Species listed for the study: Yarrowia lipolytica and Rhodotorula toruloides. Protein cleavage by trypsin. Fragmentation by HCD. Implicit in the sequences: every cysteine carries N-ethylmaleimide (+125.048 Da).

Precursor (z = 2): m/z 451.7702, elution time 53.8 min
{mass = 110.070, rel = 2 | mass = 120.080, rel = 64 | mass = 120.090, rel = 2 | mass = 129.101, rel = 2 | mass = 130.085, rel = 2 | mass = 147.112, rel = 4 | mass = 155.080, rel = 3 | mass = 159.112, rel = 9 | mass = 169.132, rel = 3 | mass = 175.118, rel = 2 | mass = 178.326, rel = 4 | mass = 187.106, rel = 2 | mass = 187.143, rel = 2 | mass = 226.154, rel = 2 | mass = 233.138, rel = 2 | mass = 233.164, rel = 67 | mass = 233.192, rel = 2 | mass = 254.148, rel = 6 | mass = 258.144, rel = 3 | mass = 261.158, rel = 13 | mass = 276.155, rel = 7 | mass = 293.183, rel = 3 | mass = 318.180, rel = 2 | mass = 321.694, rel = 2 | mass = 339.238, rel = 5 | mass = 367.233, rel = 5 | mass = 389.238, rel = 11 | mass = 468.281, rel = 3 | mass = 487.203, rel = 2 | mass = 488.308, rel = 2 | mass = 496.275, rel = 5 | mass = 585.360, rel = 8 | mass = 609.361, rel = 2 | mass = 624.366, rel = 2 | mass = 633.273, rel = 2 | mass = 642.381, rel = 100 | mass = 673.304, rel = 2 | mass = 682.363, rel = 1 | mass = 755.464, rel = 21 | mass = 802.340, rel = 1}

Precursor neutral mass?
901.526 Da, calculated as (m/z − 1.00728) × 2.

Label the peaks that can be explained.
147.112 (y1 +K) | 276.155 (y2 +E) | 389.238 (y3 +L) | 488.308 (y4 +V) | 585.360 (y5 +P) | 293.183 (y5(2+)) | 642.381 (y6 +G) | 321.694 (y6(2+)) | 755.464 (y7 +L) | 261.158 (b2 +FL) | 318.180 (b3 +G) | 129.101 (y1-H2O) | 130.085 (y1-NH3) | 258.144 (y2-H2O) | 624.366 (y6-H2O) | 233.164 (a2) | 155.080 (internal GP) | 254.148 (internal GPV) | 367.233 (internal LGPV) | 120.080 (imm(F))

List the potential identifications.
FLGPVLEK, high, 99%

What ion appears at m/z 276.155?
m/z 276.155: y2, the last 2 residues (EK), charge 1+.

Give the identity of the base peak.
The ion observed at m/z 642.381 is y6. It represents the last 6 residues (GPVLEK), charge 1+.

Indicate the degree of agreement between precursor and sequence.
The calculated value is m/z 451.7709, and the resulting error is -1.6 ppm.

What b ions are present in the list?
b2 and b3.